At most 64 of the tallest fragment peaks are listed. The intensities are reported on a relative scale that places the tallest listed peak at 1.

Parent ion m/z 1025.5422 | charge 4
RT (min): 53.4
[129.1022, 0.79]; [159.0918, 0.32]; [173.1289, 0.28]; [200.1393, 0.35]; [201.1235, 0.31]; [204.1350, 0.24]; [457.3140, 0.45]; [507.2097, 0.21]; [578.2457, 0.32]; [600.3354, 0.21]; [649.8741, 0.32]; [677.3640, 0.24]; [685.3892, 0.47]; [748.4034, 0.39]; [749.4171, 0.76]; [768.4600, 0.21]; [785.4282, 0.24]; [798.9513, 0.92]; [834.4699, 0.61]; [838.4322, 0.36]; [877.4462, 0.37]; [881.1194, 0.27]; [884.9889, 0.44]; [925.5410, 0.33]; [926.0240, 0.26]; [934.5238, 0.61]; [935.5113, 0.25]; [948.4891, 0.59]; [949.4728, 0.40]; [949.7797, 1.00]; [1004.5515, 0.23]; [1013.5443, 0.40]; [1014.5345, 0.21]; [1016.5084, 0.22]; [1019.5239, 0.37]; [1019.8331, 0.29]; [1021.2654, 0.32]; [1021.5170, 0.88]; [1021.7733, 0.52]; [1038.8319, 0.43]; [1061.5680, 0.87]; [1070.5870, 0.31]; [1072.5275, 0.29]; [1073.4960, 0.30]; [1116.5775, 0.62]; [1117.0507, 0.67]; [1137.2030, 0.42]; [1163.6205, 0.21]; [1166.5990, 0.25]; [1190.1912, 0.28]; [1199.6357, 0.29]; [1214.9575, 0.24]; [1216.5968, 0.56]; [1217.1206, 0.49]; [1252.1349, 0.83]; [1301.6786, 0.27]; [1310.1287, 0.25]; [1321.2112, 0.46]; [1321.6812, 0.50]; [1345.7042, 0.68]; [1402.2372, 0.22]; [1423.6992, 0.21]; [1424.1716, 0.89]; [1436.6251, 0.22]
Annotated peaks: 204.1350 [y2 +GK], 677.3640 [y6], 748.4034 [y7 +A], 877.4462 [y8 +E], 948.4891 [y9 +A], 1061.5680 [y10 +I], 1345.7042 [y13 +GNI], 1216.5968 [y23^2], 1252.1349 [y24^2 +A], 1301.6786 [y25^2 +V], 1214.9575 [y35^3], 457.3140 [b4], 768.4600 [b7 +PVD], 600.3354 [b11^2], 649.8741 [b12^2 +V], 685.3892 [b13^2 +A], 749.4171 [b14^2 +Q], 798.9513 [b15^2 +V], 834.4699 [b16^2 +A], 884.9889 [b17^2 +T], 934.5238 [b18^2 +V], 1070.5870 [b21^2 +SAN], 1163.6205 [b22^2 +W], 881.1194 [b25^3 +DAE], 129.1022 [y1-18], 785.4282 [y15-18^2], 926.0240 [b18-17^2], 1004.5515 [b20-18^2], 173.1289 [int. IS-28], 201.1235 [int. IS], 159.0918 [Imm-W]
Peptide matches: {"KISKPVDSSKEVAQVATVSANWDAEIGNIIAEAMDKVGK": "99%"}
Modifications: none; Matched intensity: 51%; Bond coverage: 20 of 38; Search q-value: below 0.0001; Protein: Chaperonin GroEL (groEL, B2UKV8); Protein's organism: Akkermansia muciniphila; Precursor neutral mass: 4098.140 Da; Order not shown by the fragments: K1-K4, P5-D7, S8-E11, S19-N21, D23-E25, G27-I29, M34-V37, G38-K39

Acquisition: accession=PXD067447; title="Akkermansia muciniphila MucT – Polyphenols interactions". Sampled organism(s): Akkermansia muciniphila ATCC BAA-835. The sample: strain: MucT (ATCC BAA-835); material: cells; medium: basal medium; treatment: vehicle control; time: 21 h. Proteolysis was carried out with trypsin. Tandem mass spectra were obtained on Orbitrap Exploris 480 by means of HCD fragmentation.